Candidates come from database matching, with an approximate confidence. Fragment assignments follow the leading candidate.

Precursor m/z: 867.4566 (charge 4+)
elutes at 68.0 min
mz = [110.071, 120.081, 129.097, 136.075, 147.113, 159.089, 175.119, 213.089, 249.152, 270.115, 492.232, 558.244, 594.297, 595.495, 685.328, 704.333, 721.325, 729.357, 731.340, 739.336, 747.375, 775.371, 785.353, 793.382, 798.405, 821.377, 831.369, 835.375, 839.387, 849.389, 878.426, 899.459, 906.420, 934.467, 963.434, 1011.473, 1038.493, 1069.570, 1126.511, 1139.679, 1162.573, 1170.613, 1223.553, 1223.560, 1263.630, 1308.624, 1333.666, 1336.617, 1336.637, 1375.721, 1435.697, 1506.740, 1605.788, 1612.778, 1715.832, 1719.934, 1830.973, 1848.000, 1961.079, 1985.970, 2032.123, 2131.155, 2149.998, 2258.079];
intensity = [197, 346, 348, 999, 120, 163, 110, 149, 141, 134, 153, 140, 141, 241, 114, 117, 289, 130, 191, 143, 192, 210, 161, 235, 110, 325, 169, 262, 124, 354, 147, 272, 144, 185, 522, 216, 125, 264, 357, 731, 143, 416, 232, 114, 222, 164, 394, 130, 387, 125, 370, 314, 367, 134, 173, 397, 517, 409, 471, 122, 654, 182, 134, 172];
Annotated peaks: 175.119 [y(1)], 1139.679 [y(10)], 1719.934 [y(15)], 1848.000 [y(16)], 1961.079 [y(17)], 2032.123 [y(18)], 1011.473 [b(8)], 1223.553 [b(10)], 1336.637 [b(11)], 1435.697 [b(12)], 1506.740 [b(13)], 1263.630 [b(22) 2+], 1830.973 [y(16)-NH3], 110.071 [immonium H], 120.081 [immonium F], 159.089 [immonium W]
Putative peptide: GKHPWEEFPDLVAIQLNDTHPTLAIVELQR
Estimated confidence: 0.90
Chemical formula: C158H244N42O46
Error: -2.1 ppm
Intensity explained: 35%
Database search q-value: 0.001
Residues the ladder does not order: G1-F8, P9-D10, L16-H20, P21-T22, L23-Q29

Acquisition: Digestion: trypsin.